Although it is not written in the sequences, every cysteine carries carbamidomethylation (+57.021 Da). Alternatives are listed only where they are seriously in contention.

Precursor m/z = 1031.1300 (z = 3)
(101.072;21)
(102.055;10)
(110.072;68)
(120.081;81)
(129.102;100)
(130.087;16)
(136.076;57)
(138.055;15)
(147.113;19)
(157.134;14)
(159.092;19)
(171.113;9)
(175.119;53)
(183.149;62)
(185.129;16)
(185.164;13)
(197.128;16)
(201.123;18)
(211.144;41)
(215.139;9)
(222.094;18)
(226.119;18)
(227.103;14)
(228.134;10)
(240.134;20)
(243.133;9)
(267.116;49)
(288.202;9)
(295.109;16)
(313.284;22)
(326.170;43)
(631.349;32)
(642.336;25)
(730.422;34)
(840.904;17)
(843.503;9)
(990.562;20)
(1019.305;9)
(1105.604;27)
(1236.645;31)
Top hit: MYPIDFEKDDDSN[Deamidated]FHMDFIVAASNLR
Certainty: strong
Close rivals: MYPIDFEKDDDSNFHMDFIVAASNLR isolated at M+1 (very weak)
The extra dalton could be deamidation or an isotope peak.
Molecular formula: C137H199N33O45S2 | Intensity explained: 61% | Cleavages seen: 9 of 25 | Protein match: Ubiquitin-like modifier-activating enzyme 1 (UBA1, P22314) | Position in protein: 844-869 | Observed mass: 3090.368 Da | Stretches of unproven order: M1-Y2, P3-H15, A21-N24
Peak identities for the first candidate: {"102.055": "immonium E", "110.072": "immonium H", "120.081": "immonium F", "136.076": "immonium Y", "171.113": "int. VA", "175.119": "y1", "183.149": "int. PI-CO", "211.144": "int. PI", "228.134": "int. NL", "267.116": "a2", "288.202": "y2", "295.109": "b2", "326.170": "int. PID", "631.349": "y6", "730.422": "y7", "843.503": "y8", "990.562": "y9", "1105.604": "y10", "1236.645": "y11"}

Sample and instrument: This sample is of Homo sapiens origin. Sample conditions: material: peripheral blood mononuclear cells; treatment: inflammatory stimulation; extract: cytoplasmic protein fraction; method: Q Exactive, shotgun LC-MS/MS. For digestion, trypsin was used. Fragment ions were generated by HCD.